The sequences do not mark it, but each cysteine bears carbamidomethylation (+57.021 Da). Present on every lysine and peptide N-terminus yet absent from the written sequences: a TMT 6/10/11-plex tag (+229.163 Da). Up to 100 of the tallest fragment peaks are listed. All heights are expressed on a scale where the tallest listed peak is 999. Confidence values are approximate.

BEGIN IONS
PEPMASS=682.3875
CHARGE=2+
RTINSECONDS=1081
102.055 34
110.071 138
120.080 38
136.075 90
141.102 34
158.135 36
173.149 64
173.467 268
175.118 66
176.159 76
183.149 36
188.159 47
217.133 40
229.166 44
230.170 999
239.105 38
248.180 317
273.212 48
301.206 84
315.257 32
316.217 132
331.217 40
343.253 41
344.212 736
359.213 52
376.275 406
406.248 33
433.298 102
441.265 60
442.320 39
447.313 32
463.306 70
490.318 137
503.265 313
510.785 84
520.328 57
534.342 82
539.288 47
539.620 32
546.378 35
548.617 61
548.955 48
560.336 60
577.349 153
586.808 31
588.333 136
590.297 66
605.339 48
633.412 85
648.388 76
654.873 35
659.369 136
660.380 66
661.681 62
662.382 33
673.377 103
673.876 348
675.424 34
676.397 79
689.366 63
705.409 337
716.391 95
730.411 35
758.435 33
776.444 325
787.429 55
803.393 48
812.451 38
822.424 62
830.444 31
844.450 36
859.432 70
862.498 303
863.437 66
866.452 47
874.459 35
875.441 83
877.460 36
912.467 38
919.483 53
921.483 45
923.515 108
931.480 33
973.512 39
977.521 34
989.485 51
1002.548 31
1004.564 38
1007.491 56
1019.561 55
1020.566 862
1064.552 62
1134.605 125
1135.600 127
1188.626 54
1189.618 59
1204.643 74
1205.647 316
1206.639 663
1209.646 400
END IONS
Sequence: NPFAGAGSGK, probability 99%
PTMs: only the fixed ones; Chemical formula: C55[13C]8H100N14[15N]2O17; Theoretical neutral mass: 1362.7661 Da; Error: -4.2 ppm; Share of listed intensity explained: 47%; Bonds covered: 9 of 9; Source protein: Uncharacterized protein (CTHT_0052250, G0SDL9); Protein positions: 612-621; Organism: Chaetomium thermophilum; Neutral mass: 1362.760 Da; Order not shown by the fragments: none
Annotation: imm F at 120.080 | cleaved tag at 230.170 | a(1) at 316.217 | b(1) at 344.212 | y(1) at 376.275 | y(2) at 433.298 | b(2) at 441.265 | y(9)++ at 510.785 | y(3) at 520.328 | a(3) at 560.336 | y(4) at 577.349 | b(3) at 588.333 | y(5) at 648.388 | b(4) at 659.369 | parent-H2O++ at 673.377 | parent-NH3++ at 673.876 | y(6) at 705.409 | b(5) at 716.391 | y(7)-H2O at 758.435 | y(7) at 776.444 | b(6) at 787.429 | b(7) at 844.450 | y(8) at 923.515 | b(8) at 931.480 | y(9)-H2O at 1002.548 | y(9) at 1020.566

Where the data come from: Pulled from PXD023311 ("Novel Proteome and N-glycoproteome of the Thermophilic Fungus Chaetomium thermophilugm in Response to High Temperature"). The sample analysed here came from Thermochaetoides thermophila. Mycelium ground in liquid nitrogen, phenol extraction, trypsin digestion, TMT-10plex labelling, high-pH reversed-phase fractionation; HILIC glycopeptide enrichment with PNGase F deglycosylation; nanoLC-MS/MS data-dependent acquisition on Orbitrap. The sample: strain: CGMCC 3.17990; material: mycelium; medium: CCM medium; time: 3 days growth; temperature: 30, 50 and 55 °C mixed in one TMT set; fraction: 5. The sample was digested using trypsin. Measured on Q Exactive Plus (HCD).